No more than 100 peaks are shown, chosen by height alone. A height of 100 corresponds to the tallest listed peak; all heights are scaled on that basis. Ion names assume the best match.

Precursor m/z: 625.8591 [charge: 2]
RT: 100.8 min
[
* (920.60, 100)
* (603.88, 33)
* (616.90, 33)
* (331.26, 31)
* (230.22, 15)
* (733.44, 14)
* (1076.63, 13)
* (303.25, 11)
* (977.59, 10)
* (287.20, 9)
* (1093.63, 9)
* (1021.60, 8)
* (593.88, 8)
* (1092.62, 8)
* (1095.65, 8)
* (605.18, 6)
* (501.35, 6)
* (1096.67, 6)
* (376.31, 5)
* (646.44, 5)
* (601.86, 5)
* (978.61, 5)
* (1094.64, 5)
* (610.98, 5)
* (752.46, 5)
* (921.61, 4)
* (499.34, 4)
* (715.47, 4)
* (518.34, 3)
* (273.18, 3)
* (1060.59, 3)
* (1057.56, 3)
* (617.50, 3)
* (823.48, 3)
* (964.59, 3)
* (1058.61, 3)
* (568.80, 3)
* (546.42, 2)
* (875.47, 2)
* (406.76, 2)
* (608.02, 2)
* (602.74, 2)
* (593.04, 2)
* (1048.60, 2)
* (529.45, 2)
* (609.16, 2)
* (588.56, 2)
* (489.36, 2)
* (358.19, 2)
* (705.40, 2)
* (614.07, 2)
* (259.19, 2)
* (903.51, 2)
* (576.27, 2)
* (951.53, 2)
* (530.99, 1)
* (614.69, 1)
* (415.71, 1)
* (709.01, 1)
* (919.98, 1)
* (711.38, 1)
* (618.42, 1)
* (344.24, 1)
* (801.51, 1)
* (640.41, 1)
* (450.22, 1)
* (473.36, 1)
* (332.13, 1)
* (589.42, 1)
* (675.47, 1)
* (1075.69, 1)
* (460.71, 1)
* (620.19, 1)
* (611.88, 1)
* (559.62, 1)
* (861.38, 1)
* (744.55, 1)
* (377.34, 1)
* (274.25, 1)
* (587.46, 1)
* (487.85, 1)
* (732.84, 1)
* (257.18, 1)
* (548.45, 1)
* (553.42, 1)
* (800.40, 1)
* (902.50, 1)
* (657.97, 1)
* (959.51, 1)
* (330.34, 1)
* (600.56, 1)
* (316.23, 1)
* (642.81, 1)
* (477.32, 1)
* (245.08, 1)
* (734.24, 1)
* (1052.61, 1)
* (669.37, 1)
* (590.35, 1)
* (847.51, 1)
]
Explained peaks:
518.34: y4
752.46: y6
823.48: y7
920.60: y8
331.26: b1
499.34: b3
646.44: b4
733.44: b5
977.59: b7
1076.63: b8
501.35: y4-NH3
715.47: b5-H2O
303.25: a1
1048.60: a8
616.90: p-H2O++
921.61: y8 iso1
978.61: b7 iso1
Candidate peptides:
  [+229.1629]-TPAFSPFVR, probability 99%
PTMs: a TMT 6/10/11-plex tag on the N-terminus; Elemental formula: C57[13C]4H92N13[15N]O14; Calculated monoisotopic mass: 1249.7022 Da; Error: +1.2 ppm; Cleavages seen: 7 of 8; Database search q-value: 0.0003; Protein match: Retinoic acid-induced protein 1 (RAI1, Q7Z5J4); Protein positions: 1592-1600; Protein's organism: Homo sapiens

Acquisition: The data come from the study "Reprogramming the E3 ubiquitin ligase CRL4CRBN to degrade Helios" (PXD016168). Sample species: Homo sapiens. Sample conditions: run type: fraction series; strain: Jurkat; material: cells; health: T-cell acute lymphoblastic leukemia cell line; time: 4 hours; tmt channels: vehicle (DMSO) x3, ALV1 1 µM, ALV2 1 µM; fraction: 9. The protease used was trypsin. Fragmentation: CID; instrument: Orbitrap Fusion Lumos. MS2 resolution: low (0.5 m/z tolerance).